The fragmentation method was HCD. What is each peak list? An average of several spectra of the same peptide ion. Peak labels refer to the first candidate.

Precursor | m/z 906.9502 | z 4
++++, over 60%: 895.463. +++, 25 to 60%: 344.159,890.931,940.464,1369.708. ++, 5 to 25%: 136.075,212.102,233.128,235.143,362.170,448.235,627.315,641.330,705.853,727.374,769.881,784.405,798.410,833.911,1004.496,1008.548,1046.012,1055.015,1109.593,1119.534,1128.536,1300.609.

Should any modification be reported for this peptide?
Yes. The peptide carries the following: oxidation on M19.

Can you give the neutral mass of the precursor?
Evaluating 4 × (m/z − 1.00728) gives 3623.772 Da.

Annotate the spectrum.
727.374 = y6, 798.410 = y7 +A, 895.463 = y8 +P, 448.235 = y8²⁺, 1008.548 = y9 +L, 1109.593 = y10 +T, 1369.708 = y12 +PY, 784.405 = b6, 641.330 = b11²⁺, 705.853 = b12²⁺ +E, 769.881 = b13²⁺ +Q, 833.911 = b14²⁺ +Q, 890.931 = b15²⁺ +N, 940.464 = b16²⁺ +V, 627.315 = b16³⁺, 1004.496 = b17²⁺ +Q, 1055.015 = b18²⁺ +T, 1128.536 = b19²⁺ +M(+15.99), 1046.012 = b18-H2O²⁺, 1119.534 = b19-H2O²⁺, 1300.609 = b22-NH3²⁺, 235.143 = a2, 344.159 = int(PYT-H2O), 362.170 = int(PYT), 136.075 = imm Y

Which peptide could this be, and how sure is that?
YVEVHRPLSAEEQQNVQTM(+15.99)PYTLPAGFTQFK - 99%

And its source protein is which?
Probable L,D-transpeptidase YnhG (ynhG, P76193), residues 248 to 278.

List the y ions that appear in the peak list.
y6, y7, y8, y9, y10 and y12.

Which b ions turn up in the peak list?
b6, b11, b12, b13, b14, b15, b16, b17, b18 and b19.

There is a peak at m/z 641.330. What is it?
The annotation at m/z 641.330 is b11²⁺, which stands for the first 11 residues (YVEVHRPLSAE), charge 2+.